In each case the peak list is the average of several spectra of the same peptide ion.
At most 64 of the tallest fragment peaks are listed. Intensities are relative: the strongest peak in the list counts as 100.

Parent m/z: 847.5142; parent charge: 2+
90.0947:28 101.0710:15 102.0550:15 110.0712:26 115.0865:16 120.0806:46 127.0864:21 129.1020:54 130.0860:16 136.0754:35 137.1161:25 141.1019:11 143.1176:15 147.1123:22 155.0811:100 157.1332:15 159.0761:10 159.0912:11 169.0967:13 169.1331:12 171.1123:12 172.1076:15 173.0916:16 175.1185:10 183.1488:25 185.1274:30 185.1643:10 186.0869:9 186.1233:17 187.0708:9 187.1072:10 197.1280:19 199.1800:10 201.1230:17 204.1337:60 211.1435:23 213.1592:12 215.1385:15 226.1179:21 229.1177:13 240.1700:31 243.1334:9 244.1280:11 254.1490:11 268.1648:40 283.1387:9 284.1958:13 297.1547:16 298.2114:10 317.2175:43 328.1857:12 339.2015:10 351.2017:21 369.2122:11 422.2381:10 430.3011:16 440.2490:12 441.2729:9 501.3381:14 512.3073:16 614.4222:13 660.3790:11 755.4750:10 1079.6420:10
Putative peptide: AAPGITAK(+43.01)DIVLAIIGK
Confidence: 65%
Lower-ranked matches: (+43.01)-AAPGITAKDIVLAIIGK (25%)
Too few site-determining ions to place the modification firmly.
Source protein: 3-isopropylmalate dehydratase large subunit (leuC, P0A6A6)
Protein positions: 174-190
Protein's organism: Escherichia coli
Labelled peaks (first sequence): 115.0865 (a2+), 129.1020 (y1-H2O+), 130.0860 (y1-NH3+), 147.1123 (y1+), 186.1233 (y2-H2O+), 187.1072 (y2-NH3+), 204.1337 (y2+), 297.1547 (b4+), 317.2175 (y3+), 430.3011 (y4+), 501.3381 (y5+), 614.4222 (y6+)

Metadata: Sample organism: Escherichia coli. Ion dissociation was performed by HCD.